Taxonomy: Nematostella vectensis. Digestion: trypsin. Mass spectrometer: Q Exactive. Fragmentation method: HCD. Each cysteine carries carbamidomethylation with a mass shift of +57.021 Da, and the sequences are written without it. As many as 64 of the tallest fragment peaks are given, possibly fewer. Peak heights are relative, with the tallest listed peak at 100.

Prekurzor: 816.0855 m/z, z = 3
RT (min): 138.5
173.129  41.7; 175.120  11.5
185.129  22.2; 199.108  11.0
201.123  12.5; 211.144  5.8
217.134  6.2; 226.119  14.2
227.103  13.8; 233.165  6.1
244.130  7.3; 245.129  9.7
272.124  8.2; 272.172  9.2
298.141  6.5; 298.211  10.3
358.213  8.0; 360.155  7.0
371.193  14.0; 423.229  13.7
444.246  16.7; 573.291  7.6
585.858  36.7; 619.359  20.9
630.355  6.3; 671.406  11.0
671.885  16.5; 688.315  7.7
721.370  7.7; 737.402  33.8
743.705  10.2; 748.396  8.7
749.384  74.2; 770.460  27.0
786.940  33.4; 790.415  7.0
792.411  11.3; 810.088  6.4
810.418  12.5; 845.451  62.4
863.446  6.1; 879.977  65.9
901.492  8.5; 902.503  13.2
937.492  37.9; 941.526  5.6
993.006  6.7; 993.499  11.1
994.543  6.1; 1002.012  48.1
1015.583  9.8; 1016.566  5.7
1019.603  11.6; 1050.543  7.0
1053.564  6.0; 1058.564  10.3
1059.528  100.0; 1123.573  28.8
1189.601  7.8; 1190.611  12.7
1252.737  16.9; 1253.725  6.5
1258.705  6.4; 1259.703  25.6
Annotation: [(175.120, "y1 +R"), (585.858, "y9++"), (671.885, "y11++ +GD"), (737.402, "y12++ +M"), (786.940, "y13++ +V"), (879.977, "y14++ +W"), (937.492, "y15++ +D"), (1002.012, "y16++ +E"), (1059.528, "y17++ +D"), (1123.573, "y18++ +K"), (749.384, "y18+++"), (201.123, "b2 +SL"), (444.246, "b4 +KD"), (573.291, "b5 +E"), (688.315, "b6 +D"), (941.526, "y7-NH3"), (993.499, "y16-NH3++"), (173.129, "a2"), (810.088, "p-H2O+++"), (810.418, "p-NH3+++"), (244.130, "int KD")]
Proposed sequence: SLKDEDWVMGDIVWTLINRR [0.90]
Elemental formula: C109H172N30O32S; Calculated monoisotopic mass: 2445.2475 Da; Intensity explained: 55%; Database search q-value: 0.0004; From protein: 1,4-alpha-glucan branching enzyme (NEMVEDRAFT_v1g165393, A7S1S6); Protein positions: 430-449; Taxon: Nematostella vectensis